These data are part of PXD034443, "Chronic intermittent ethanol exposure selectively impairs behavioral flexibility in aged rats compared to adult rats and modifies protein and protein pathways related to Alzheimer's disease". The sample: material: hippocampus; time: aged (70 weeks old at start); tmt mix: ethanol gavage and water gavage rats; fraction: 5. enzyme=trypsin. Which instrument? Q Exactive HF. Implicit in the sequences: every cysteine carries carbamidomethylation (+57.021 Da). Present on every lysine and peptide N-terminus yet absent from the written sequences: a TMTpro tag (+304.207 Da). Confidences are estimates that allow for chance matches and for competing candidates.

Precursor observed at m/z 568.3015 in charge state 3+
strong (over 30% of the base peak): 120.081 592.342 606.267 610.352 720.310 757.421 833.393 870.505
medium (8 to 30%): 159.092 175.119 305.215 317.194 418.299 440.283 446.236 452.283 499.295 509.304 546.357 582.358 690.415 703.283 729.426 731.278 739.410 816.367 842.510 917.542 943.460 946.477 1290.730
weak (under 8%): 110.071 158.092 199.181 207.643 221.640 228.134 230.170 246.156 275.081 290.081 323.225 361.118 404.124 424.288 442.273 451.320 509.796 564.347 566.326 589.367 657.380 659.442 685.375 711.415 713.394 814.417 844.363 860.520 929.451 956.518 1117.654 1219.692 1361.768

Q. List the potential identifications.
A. FGTFLLNCEAAR
Reliability: high

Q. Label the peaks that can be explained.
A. 757.42 = b4 | 720.31 = y6 | 120.08 = imm F | 610.35 = b3 | 833.39 = y7 | 592.34 = b3-H2O | 870.51 = b5 | 606.27 = y5 | 729.43 = a4 | 703.28 = y6-NH3 | 739.41 = b4-H2O | 175.12 = y1 | 317.19 = y3 | 509.30 = b2 | 816.37 = y7-NH3 | 946.48 = y8 | 446.24 = y4 | 452.28 = b1 | 305.22 = tag ion | 582.36 = a3 | 842.51 = a5 | 158.09 = y1-NH3 | 275.08 = internal-NC | 246.16 = y2 | 404.12 = internal-NCE | 361.12 = internal-CEA | 929.45 = y8-NH3 | 290.08 = internal-CE | 424.29 = a1 | 228.13 = internal-LN

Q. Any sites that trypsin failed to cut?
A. None were missed.